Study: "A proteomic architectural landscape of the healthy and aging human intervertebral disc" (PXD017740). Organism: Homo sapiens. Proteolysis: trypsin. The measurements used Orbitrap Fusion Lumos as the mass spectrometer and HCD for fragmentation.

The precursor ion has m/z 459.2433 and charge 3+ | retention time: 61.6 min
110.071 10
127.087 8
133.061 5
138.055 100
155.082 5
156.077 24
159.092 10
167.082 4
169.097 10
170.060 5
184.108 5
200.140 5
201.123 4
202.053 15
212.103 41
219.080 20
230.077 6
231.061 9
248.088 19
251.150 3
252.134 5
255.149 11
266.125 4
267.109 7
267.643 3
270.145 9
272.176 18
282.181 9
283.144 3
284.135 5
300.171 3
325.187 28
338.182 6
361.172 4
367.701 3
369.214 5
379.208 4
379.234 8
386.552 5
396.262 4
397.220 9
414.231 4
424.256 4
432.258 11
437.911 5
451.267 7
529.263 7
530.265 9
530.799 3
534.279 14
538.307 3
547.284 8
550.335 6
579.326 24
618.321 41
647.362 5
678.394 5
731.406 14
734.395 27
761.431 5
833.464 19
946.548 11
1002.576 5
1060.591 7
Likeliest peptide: AM[Oxidation]PNLVSLHLQH
How sure: 99%
Modifications: oxidation on M2
Error: +0.2 ppm
Matched intensity: 38%
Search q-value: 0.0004
Protein match: Chondroadherin (CHAD, O15335)
Location: 73-84
Termini: one end was not made by the enzyme
Order taken from the database: A1-M2
Fragment ions:
ion	m/z
y1	156.077
y2	284.135
y3	397.220
y4	534.279
y4^2	267.643
y5	647.362
y6	734.395
y6^2	367.701
y7	833.464
y8	946.548
y9	1060.591
y9^2	530.799
y10^2	579.326
y10^3	386.552
b2	219.080
y2-H2O	266.125
y2-NH3	267.109
y3-H2O	379.208
b2-CH4SO	155.082
b3-CH4SO	252.134
parent-CH4SO^3	437.911
int. PNL	325.187
int. SLH	338.182
int. PNLV	424.256
int. SLHL	451.267
immonium H	110.071